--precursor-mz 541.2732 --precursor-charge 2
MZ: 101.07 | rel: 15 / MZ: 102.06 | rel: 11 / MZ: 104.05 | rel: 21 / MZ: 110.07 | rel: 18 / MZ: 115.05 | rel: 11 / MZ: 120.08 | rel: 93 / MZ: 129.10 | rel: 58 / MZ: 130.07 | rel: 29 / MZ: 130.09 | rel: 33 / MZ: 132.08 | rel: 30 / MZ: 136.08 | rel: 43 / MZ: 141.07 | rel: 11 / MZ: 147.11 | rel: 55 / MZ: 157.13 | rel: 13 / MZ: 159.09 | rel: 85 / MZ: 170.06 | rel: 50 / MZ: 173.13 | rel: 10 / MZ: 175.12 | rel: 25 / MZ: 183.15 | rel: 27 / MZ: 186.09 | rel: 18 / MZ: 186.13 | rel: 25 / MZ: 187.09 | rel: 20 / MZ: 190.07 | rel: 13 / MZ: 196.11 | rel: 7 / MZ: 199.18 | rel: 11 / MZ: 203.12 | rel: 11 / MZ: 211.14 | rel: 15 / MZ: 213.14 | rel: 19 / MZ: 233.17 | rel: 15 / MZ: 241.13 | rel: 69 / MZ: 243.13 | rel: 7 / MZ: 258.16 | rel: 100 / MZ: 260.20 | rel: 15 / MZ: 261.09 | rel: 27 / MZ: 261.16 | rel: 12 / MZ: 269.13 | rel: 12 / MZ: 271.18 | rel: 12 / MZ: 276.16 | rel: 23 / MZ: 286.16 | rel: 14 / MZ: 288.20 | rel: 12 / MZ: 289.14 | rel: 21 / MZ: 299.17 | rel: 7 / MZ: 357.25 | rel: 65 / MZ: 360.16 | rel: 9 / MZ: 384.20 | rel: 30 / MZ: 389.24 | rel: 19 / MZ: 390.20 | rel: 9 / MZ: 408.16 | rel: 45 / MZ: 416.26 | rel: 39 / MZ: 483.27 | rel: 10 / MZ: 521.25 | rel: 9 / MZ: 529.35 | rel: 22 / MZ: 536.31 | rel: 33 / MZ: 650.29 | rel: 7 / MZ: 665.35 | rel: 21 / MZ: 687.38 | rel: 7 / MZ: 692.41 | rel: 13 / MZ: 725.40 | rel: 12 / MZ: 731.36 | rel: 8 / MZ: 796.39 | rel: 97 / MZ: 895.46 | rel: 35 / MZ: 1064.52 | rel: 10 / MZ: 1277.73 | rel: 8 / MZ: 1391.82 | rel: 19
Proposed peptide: WVMEFLEK
Estimated confidence: 99%
Mods: none
Molecular formula: C52H76N10O13S
Monoisotopic mass: 1080.5314 Da
Mass error: +0.4 ppm
Explained intensity: 47%
Residues whose order the peaks leave open: none
What each peak is:
m/z 147.11: y1+
m/z 276.16: y2+
m/z 389.24: y3+
m/z 536.31: y4+
m/z 665.35: y5+
m/z 796.39: y6+
m/z 895.46: y7+
m/z 286.16: b2+
m/z 129.10: y1-H2O+
m/z 130.09: y1-NH3+
m/z 258.16: a2+
m/z 360.16: int. VME
m/z 390.20: int. EFL
m/z 408.16: int. MEF
m/z 521.25: int. MEFL
m/z 102.06: immonium E
m/z 104.05: immonium M
m/z 120.08: immonium F
m/z 159.09: immonium W

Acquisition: The sample is from Trypanosoma brucei. Peptides were produced with trypsin as the protease. Instrument: Q Exactive. Processing: isotope clusters collapsed and converted to charge 1; other peaks left as measured.